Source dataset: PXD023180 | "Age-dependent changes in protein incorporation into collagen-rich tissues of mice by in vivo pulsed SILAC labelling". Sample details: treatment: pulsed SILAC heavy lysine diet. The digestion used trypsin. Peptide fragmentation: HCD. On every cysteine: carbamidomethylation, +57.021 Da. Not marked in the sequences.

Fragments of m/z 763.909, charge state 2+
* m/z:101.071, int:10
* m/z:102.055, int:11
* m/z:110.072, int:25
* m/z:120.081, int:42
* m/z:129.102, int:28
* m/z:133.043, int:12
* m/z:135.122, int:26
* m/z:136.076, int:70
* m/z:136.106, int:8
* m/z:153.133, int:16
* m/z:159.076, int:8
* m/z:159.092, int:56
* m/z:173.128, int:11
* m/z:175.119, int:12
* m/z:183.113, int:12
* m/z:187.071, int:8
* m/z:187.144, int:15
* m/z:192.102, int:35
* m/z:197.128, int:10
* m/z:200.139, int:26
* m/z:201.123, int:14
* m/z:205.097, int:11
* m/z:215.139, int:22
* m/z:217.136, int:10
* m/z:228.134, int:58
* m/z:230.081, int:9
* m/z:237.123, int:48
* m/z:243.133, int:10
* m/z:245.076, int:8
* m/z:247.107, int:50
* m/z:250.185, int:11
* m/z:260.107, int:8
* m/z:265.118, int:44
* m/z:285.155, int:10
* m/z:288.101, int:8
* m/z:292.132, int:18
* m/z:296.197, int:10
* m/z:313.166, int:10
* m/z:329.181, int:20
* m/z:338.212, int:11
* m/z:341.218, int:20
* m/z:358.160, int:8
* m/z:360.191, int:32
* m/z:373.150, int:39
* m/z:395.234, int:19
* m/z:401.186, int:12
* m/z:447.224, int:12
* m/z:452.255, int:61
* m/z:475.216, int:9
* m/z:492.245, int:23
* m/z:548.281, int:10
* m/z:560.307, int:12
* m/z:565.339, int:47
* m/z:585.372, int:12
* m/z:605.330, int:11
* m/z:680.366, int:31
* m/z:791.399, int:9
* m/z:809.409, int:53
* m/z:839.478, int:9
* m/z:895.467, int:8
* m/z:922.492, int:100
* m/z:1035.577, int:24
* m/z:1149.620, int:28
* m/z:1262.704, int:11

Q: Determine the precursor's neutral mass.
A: By the relation M = (m/z − 1.00728) × 2, M is 1525.803 Da.

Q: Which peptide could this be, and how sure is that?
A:
1. YTLNILEDIGGGQK[Label:13C(6)], probability 0.99

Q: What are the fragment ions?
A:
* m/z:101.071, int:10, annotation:immonium Q
* m/z:102.055, int:11, annotation:immonium E
* m/z:110.072, int:25, annotation:?
* m/z:120.081, int:42, annotation:?
* m/z:129.102, int:28, annotation:?
* m/z:133.043, int:12, annotation:?
* m/z:135.122, int:26, annotation:y1-H2O
* m/z:136.076, int:70, annotation:immonium Y
* m/z:136.106, int:8, annotation:y1-NH3
* m/z:153.133, int:16, annotation:y1
* m/z:159.076, int:8, annotation:?
* m/z:159.092, int:56, annotation:?
* m/z:173.128, int:11, annotation:?
* m/z:175.119, int:12, annotation:?
* m/z:183.113, int:12, annotation:?
* m/z:187.071, int:8, annotation:?
* m/z:187.144, int:15, annotation:internal-TL-CO
* m/z:192.102, int:35, annotation:?
* m/z:197.128, int:10, annotation:internal-TL-H2O
* m/z:200.139, int:26, annotation:internal-LN-CO
* m/z:201.123, int:14, annotation:?
* m/z:205.097, int:11, annotation:?
* m/z:215.139, int:22, annotation:internal-TL
* m/z:217.136, int:10, annotation:?
* m/z:228.134, int:58, annotation:internal-LN
* m/z:230.081, int:9, annotation:?
* m/z:237.123, int:48, annotation:a2
* m/z:243.133, int:10, annotation:internal-LE
* m/z:245.076, int:8, annotation:internal-ED
* m/z:247.107, int:50, annotation:b2-H2O
* m/z:250.185, int:11, annotation:?
* m/z:260.107, int:8, annotation:?
* m/z:265.118, int:44, annotation:b2
* m/z:285.155, int:10, annotation:internal-IGGG
* m/z:288.101, int:8, annotation:?
* m/z:292.132, int:18, annotation:?
* m/z:296.197, int:10, annotation:?
* m/z:313.166, int:10, annotation:?
* m/z:329.181, int:20, annotation:internal-TLN
* m/z:338.212, int:11, annotation:y3
* m/z:341.218, int:20, annotation:internal-LNI
* m/z:358.160, int:8, annotation:internal-LED
* m/z:360.191, int:32, annotation:b3-H2O
* m/z:373.150, int:39, annotation:?
* m/z:395.234, int:19, annotation:y4
* m/z:401.186, int:12, annotation:?
* m/z:447.224, int:12, annotation:?
* m/z:452.255, int:61, annotation:y5
* m/z:475.216, int:9, annotation:b4-NH3
* m/z:492.245, int:23, annotation:b4
* m/z:548.281, int:10, annotation:?
* m/z:560.307, int:12, annotation:?
* m/z:565.339, int:47, annotation:y6
* m/z:585.372, int:12, annotation:?
* m/z:605.330, int:11, annotation:b5
* m/z:680.366, int:31, annotation:y7
* m/z:791.399, int:9, annotation:y8-H2O
* m/z:809.409, int:53, annotation:y8
* m/z:839.478, int:9, annotation:?
* m/z:895.467, int:8, annotation:?
* m/z:922.492, int:100, annotation:y9
* m/z:1035.577, int:24, annotation:y10
* m/z:1149.620, int:28, annotation:y11
* m/z:1262.704, int:11, annotation:y12

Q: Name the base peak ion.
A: The annotation at m/z 922.492 is y9, which stands for the last 9 residues (LEDIGGGQK), charge 1+.